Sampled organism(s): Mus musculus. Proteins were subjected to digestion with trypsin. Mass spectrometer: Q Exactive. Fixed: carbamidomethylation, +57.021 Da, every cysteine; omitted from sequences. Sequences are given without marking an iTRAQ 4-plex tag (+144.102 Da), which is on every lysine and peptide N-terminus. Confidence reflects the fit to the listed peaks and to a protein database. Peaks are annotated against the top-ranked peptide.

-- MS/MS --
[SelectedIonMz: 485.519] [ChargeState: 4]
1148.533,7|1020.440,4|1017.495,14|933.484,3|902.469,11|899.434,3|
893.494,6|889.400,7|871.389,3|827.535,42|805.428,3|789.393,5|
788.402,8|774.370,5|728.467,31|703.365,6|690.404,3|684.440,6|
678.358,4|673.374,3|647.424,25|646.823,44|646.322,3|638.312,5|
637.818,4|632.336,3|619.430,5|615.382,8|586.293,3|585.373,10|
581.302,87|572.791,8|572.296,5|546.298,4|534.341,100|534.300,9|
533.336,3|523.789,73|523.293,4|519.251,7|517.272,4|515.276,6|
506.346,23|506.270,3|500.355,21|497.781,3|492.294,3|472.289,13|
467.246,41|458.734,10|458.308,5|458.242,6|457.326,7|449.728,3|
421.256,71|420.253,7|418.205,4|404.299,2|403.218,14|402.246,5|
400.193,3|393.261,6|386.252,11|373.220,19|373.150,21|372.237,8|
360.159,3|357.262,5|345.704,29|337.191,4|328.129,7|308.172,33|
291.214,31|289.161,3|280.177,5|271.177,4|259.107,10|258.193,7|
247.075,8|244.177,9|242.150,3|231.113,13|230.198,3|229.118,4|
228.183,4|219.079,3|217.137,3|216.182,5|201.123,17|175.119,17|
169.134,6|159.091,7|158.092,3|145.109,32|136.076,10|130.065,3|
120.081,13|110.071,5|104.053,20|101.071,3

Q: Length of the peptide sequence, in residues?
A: It has 13 residues.

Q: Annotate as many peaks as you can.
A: {"b3": 534.34, "y8(2+)": 581.30, "y7(2+)": 523.79, "b2": 421.26, "y9(2+)": 646.82, "y6(2+)": 467.25, "b1": 308.17, "tag ion": 145.11, "y1": 291.21, "y4(2+)": 345.70, "b4": 647.42, "a3": 506.35, "imm. M": 104.05, "int DL-CO": 201.12, "y5(2+)": 403.22, "imm. Y": 136.08, "y6-NH3(2+)": 458.73, "y3": 534.30, "int MD": 247.08, "y8-NH3(2+)": 572.79, "y5-NH3": 788.40, "y2": 420.25, "b6": 893.49, "y10(2+)": 703.37, "y7-NH3(2+)": 515.28, "a2": 393.26, "y6-H2O(2+)": 458.24, "y8-H2O(2+)": 572.30, "a1": 280.18, "y2-H2O": 402.25, "y9-NH3(2+)": 638.31, "a4": 619.43, "y4-NH3(2+)": 337.19, "y3-NH3": 517.27, "int DL": 229.12, "y9-H2O(2+)": 637.82, "int MD-CO": 219.08, "y4": 690.40, "imm. Q": 101.07, "y6": 933.48, "y5": 805.43, "y4-NH3": 673.37, "int LMD": 360.16, "int QDR": 400.19, "int LQ": 242.15}

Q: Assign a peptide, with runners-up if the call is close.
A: YLLLMDLQDRNEK
ID confidence: 99%

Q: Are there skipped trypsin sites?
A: Number missed: 1, directly after R10.

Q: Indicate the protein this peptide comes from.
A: NADP-dependent malic enzyme (Me1, P06801), residues 72 to 84.

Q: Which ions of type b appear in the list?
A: b1, b2, b3, b4 and b6.

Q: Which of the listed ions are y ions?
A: y1, y2, y3, y4, y5, y6, y7, y8, y9 and y10.